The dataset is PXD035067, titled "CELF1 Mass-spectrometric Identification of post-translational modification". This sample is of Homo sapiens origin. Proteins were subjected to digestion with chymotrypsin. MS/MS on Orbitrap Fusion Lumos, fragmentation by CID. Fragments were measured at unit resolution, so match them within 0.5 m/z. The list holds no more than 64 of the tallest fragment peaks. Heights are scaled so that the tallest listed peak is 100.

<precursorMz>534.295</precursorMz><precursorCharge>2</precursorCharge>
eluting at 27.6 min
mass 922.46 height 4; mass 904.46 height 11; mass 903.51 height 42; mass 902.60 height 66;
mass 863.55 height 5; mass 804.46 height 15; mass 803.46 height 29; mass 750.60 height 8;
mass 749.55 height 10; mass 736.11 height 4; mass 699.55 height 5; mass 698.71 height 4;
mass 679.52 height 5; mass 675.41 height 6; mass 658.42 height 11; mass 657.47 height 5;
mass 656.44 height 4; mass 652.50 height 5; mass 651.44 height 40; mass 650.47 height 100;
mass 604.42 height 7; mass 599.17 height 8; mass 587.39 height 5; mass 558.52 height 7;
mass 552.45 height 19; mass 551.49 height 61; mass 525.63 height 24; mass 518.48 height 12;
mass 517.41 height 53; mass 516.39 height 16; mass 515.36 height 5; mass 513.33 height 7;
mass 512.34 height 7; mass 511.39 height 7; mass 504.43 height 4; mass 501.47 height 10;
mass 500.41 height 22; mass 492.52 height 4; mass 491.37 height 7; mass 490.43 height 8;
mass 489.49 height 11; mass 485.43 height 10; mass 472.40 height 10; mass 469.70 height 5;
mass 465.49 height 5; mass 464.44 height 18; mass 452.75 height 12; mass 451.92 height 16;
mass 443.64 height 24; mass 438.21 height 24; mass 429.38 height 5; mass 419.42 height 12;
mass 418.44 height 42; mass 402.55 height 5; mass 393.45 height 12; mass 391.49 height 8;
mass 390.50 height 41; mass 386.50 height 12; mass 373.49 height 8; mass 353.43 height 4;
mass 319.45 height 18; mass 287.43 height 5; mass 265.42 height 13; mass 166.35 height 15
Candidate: FGNVVSAKVF
Estimated confidence: 0.99
Mods: none
Calculated monoisotopic mass: 1066.5811 Da
Cleavages seen: 8 of 9
Taxon: Homo sapiens
Neutral mass: 1066.575 Da
Termini: one end was not made by the enzyme
Interpreted peaks: 166.35 y1 | 265.42 y2 | 319.45 b3 | 393.45 y3 | 418.44 b4 | 419.42 b4+i | 451.92 b9²⁺ or y9-H2O²⁺ | 464.44 y4 | 465.49 y4+i | 500.41 b5-NH3 | 517.41 b5 | 518.48 b5+i | 525.63 precursor-H2O²⁺ | 551.49 y5 | 552.45 y5+i | 587.39 b6-NH3 | 604.42 b6 | 650.47 y6 | 651.44 y6+i | 657.47 b7-H2O | 658.42 b7-NH3 | 675.41 b7 | 749.55 y7 | 803.46 b8 | 804.46 b8+i | 863.55 y8 | 902.60 b9 | 903.51 b9+i